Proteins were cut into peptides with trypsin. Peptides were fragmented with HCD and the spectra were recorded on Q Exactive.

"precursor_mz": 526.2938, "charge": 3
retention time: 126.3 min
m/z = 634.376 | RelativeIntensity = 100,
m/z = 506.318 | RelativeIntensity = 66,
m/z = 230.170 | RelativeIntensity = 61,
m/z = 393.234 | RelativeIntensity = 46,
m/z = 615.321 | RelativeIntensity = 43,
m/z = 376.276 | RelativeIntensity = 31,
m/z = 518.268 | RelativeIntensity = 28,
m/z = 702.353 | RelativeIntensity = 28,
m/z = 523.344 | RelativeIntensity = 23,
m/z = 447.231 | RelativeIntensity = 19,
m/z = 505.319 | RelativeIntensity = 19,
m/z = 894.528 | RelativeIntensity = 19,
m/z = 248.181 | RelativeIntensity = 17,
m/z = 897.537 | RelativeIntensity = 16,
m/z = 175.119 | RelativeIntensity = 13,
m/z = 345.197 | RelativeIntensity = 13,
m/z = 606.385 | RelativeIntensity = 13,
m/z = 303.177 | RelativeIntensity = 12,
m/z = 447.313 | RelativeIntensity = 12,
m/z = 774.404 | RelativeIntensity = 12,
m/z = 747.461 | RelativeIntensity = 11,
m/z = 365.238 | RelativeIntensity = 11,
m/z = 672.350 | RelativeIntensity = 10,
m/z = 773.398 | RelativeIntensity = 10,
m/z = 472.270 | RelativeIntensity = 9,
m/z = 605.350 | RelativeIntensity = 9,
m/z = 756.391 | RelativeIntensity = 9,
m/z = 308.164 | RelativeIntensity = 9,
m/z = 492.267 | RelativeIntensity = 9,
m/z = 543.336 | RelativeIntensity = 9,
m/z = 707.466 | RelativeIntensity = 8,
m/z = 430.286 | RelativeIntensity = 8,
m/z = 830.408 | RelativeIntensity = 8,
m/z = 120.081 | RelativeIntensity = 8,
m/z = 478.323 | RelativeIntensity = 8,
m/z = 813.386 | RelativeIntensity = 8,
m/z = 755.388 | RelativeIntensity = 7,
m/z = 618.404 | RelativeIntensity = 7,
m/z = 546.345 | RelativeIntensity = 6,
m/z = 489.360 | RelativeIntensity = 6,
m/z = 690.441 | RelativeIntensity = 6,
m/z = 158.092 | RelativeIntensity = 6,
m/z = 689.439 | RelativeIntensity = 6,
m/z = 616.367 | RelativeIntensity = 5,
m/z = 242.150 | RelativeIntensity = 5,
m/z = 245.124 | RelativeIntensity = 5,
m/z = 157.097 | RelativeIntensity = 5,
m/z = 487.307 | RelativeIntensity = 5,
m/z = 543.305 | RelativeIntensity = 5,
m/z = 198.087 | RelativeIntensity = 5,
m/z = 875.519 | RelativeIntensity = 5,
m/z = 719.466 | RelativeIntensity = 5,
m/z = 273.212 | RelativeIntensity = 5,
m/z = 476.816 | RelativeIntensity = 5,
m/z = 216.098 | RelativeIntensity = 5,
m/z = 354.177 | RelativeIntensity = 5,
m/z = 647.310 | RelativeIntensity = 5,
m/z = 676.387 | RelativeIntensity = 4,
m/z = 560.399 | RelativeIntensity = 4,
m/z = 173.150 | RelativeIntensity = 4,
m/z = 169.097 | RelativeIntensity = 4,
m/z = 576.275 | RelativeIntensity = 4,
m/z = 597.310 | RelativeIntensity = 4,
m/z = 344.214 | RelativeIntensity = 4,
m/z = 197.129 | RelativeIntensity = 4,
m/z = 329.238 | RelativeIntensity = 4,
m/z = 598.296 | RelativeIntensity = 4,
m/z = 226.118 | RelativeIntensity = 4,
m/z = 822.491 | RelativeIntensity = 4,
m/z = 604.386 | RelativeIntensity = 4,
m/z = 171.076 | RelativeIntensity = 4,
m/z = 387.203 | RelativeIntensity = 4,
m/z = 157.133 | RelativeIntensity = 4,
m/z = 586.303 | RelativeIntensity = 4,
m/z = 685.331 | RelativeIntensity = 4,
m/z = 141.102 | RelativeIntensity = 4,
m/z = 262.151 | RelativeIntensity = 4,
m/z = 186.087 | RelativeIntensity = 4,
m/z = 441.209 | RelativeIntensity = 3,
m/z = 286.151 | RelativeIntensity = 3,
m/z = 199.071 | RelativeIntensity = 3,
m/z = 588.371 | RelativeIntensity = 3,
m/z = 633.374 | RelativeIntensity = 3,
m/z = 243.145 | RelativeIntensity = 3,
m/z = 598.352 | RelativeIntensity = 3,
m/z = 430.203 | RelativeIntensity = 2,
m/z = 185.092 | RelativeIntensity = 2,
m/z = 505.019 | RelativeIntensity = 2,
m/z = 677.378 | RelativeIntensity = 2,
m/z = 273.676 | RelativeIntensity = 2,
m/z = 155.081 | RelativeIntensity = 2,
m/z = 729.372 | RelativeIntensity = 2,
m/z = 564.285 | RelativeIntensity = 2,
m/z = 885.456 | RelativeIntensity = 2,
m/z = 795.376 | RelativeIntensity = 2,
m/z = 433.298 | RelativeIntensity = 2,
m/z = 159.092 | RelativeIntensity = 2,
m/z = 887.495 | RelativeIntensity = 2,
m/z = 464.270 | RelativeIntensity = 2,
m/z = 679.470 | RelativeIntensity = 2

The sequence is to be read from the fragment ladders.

Precursor record: m/z 526.2938 | charge 3+ | neutral mass 1575.860 Da.

Reading from the C-terminal end, the y series starts at water plus a proton (19.018):
y1 175.119: +156.101 = R
y2 262.151: +87.032 = S
y4 447.231: +185.080 = a gap that may be A + N, or G + Q (this step gives no order)
y5 518.268: +71.037 = A
y6 615.321: +97.053 = P
y7 702.353: +87.032 = S
y8 830.408: +128.055 = Q
Spacing between the final y ion and MH+: 746.46 = a gap that may be C(+57.02) + K(+229.16), after taking off the terminal +229.16 (this step gives no order)

b ions: N-terminus first, starting mass one proton (1.007):
b1 393.234: +392.227 = Y with the terminal +229.16
b2 506.318: +113.084 = L/I
b3 634.376: +128.058 = Q
b4 747.461: +113.085 = L/I
b5 875.519: +128.058 = Q

Together the steps give (+229.16)-YLQLQSPA{185.080}SR, with each open stretch written as its mass. L is written for L/I.

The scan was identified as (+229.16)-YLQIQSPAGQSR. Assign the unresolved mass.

- GQ: calculated 185.080, observed 185.080
Total: 1575.857 Da calculated, 1575.860 Da from the precursor.

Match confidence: firm, 99%
Peaks accounted for:
- int. PA-CO, 141.102
- int. SP-CO, 157.097
- y1-NH3+, 158.092
- int. PA, 169.097
- y1+, 175.119
- int. SP, 185.092
- int. GQ, 186.087
- int. QS-H2O, 198.087
- int. QS, 216.098
- int. PAG, 226.118
- intact tag, 230.170
- int. LQ, 242.150
- y2-NH3+, 245.124
- y2+, 262.151
- y6++, 308.164
- int. PAGQ, 354.177
- a1+, 365.238
- b1+, 393.234
- y4-NH3+, 430.203
- int. PAGQS, 441.209
- y4+, 447.231
- a2+, 478.323
- b2+, 506.318
- y5+, 518.268
- y6-H2O+, 597.310
- y6-NH3+, 598.296
- a3+, 606.385
- y6+, 615.321
- b3-H2O+, 616.367
- b3+, 634.376
- y7-NH3+, 685.331
- y7+, 702.353
- a4+, 719.466
- b4+, 747.461
- y8-NH3+, 813.386
- y8+, 830.408
- b5+, 875.519